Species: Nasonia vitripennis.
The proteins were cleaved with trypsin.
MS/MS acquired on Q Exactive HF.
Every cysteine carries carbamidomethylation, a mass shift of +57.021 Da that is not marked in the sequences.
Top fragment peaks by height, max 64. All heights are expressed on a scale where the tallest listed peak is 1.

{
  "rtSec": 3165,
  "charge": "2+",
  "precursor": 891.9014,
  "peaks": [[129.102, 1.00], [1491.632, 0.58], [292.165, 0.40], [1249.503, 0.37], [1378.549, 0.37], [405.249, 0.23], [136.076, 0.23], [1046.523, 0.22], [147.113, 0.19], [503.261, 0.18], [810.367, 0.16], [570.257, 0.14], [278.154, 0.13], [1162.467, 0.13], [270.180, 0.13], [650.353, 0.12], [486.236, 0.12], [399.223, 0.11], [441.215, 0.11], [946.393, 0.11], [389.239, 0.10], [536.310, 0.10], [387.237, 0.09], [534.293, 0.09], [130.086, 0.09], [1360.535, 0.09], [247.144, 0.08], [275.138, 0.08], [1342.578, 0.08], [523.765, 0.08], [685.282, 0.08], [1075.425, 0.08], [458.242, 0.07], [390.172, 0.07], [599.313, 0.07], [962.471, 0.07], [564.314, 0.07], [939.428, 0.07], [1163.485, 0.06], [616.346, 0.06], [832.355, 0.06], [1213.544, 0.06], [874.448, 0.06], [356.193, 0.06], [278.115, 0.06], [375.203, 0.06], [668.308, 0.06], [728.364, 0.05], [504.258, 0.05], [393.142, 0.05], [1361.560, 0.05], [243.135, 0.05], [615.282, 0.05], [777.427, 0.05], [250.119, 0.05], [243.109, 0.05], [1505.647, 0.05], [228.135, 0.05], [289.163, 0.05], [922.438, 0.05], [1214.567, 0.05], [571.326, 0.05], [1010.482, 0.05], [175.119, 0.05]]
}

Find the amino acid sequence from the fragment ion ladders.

The precursor is at m/z 891.9014, its charge is 2+, and its neutral mass is 1781.788 Da.

The y series goes from the C-terminus, and its starting value is water plus a proton (19.018):
y1 147.113: +128.095 = K
y2 278.154: +131.041 = M
y3 441.215: +163.061 = Y
y4 570.257: +129.042 = E
y5 685.282: +115.025 = D
y6 832.355: +147.073 = F
y7 946.393: +114.038 = N
y8 1075.425: +129.032 = E
y9 1162.467: +87.042 = S
y10 1249.503: +87.036 = S
y11 1378.549: +129.046 = E
y12 1491.632: +113.083 = L/I
What is left from the last y ion to MH+: 291.16 = a gap that fits K + Y (order open)

b series, read from the N-terminus, starting from a proton (1.007):
b2 292.165: +291.158 = a gap that fits K + Y (order open)
b3 405.249: +113.084 = L/I
b4 534.293: +129.044 = E
b ion 1213.544: +679.251 = an unresolved gap
b ion 1342.578: +129.034 = E
b ion 1505.647: +163.069 = Y
What is left from the last b ion to MH+ less water: 259.14 = a gap that fits K + M (order open)

Combined: [291.158 Da]LESSENFDEYMK. These steps give only the mass of each gap. I and L are not distinguished.

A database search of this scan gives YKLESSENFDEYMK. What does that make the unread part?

291.158 = YK (calculated 291.158)
Whole peptide: calculated 1781.782 Da, measured 1781.788.

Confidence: confident
Annotated peaks: y1-18 = 129.102, y1-17 = 130.086, imm(Y) = 136.076, y1 = 147.113, int. LE = 243.135, b2-17 = 275.138, y2 = 278.154, b2 = 292.165, b3-18 = 387.237, b3 = 405.249, y3 = 441.215, b4 = 534.293, y4 = 570.257, y5 = 685.282, y13^2 = 810.367, y6 = 832.355, y7 = 946.393, y8 = 1075.425, y9 = 1162.467, b10 = 1213.544, y10 = 1249.503, b11 = 1342.578, y11-18 = 1360.535, y11 = 1378.549, y12 = 1491.632, b12 = 1505.647